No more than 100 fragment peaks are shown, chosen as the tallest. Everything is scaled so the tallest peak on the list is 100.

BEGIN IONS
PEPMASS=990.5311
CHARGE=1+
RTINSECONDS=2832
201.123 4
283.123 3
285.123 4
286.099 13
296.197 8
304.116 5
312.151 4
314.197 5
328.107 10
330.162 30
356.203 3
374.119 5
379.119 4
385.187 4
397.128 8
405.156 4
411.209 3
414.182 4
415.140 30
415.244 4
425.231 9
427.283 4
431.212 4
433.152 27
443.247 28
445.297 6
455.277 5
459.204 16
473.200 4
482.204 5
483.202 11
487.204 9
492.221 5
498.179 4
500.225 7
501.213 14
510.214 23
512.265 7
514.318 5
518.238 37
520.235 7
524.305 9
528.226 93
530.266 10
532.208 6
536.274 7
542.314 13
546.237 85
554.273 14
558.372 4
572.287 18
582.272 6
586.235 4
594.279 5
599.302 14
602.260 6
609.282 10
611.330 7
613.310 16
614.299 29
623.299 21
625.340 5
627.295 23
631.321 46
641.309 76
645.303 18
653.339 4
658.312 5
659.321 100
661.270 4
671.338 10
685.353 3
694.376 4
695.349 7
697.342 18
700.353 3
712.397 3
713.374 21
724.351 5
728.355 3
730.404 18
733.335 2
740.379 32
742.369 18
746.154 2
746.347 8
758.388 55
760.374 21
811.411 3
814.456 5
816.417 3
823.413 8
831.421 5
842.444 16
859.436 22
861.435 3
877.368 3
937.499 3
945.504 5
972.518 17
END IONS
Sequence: SESELLVTI
Assignment confidence: secure
Runners-up: none
Modified residues: none
Cleavages seen: 6 of 8
Protein's organism: Homo sapiens
Measured neutral mass: 989.524 Da
Fragment ions:
y4	445.297
b3	304.116
b4	433.152
b5	546.237
b6	659.321
b7	758.388
b8	859.436
y4-H2O	427.283
b4-H2O	415.140
b5-H2O	528.226
b6-H2O	641.309
b7-H2O	740.379
a4	405.156
a5	518.238
a6	631.321
a7	730.404
p-H2O	972.518
internal VT	201.123
internal SEL-H2O	312.151
internal SEL	330.162
internal SELL	443.247
internal ELLV	455.277
internal ESEL	459.204

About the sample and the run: The sample under study is from Homo sapiens. Recorded for this sample: material: pleural effusion cells; clinical group: epithelioid malignant pleural mesothelioma; extract: HLA class I peptides (W6/32 immunoprecipitation). Digestion: none; peptides measured without protease treatment. The spectra were recorded on Bruker Daltonics timsTOF series.